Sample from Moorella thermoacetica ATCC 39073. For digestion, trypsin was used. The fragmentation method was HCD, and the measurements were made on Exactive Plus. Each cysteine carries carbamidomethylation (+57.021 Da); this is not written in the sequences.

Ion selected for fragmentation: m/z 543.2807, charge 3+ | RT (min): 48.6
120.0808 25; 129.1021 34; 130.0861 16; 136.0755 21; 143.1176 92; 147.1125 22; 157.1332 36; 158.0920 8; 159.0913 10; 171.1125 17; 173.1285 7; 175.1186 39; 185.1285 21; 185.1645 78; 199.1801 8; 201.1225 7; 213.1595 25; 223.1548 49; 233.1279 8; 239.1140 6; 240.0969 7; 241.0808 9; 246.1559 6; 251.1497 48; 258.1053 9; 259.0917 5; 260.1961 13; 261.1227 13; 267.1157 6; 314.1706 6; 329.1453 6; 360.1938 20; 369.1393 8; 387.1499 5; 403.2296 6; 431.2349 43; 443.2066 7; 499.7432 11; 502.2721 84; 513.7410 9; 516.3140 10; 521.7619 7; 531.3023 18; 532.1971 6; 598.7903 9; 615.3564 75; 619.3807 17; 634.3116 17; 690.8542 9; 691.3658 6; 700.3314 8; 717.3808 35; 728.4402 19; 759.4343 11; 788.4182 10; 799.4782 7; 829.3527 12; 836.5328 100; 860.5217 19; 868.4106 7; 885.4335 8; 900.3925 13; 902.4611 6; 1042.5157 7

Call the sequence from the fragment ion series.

The precursor ion (m/z 543.2807, charge 3+) has a neutral mass of 1626.820 Da.

y-ion series, C-terminus onward, starting at 19.018 (water plus a proton):
y1 175.1186: +156.1008 = R
y2 246.1559: +71.0373 = A
y3 360.1938: +114.0379 = N
y4 431.2349: +71.0411 = A
y5 502.2721: +71.0372 = A
y6 615.3564: +113.0843 = L/I
y7 728.4402: +113.0838 = L/I
y8 799.4782: +71.0380 = A
The gap from the last y ion to the whole peptide (MH+) is 828.35, which corresponds to residues not identified by this step

With a proton (1.007) as the starting point, the b ladder from the N-terminus reads:
b2 185.1285: +184.1212 = possibly A + L/I
b3 314.1706: +129.0421 = E
b? 829.3527: +515.1821 = residues not identified by this step
b? 900.3925: +71.0398 = A

These singly charged ions give only part of the sequence: [gap 184.1212]E[gap 515.1821]ALLAANAR. Read L as L or I.

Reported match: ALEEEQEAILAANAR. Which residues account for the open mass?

- AL: calculated 184.121, observed 184.1212
- EEQE: calculated 515.186, observed 515.1821
The peptide's calculated mass is 1626.821 Da.

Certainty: almost certain, 99%
Peak labels: 175.1186 -> y1+, 246.1559 -> y2+, 360.1938 -> y3+, 431.2349 -> y4+, 502.2721 -> y5+, 615.3564 -> y6+, 728.4402 -> y7+, 799.4782 -> y8+, 185.1285 -> b2+, 314.1706 -> b3+, 829.3527 -> b7+, 900.3925 -> b8+, 158.0920 -> y1-NH3+, 157.1332 -> a2+, 329.1453 -> internal QEA, 369.1393 -> internal EEQ-H2O, 387.1499 -> internal EEQ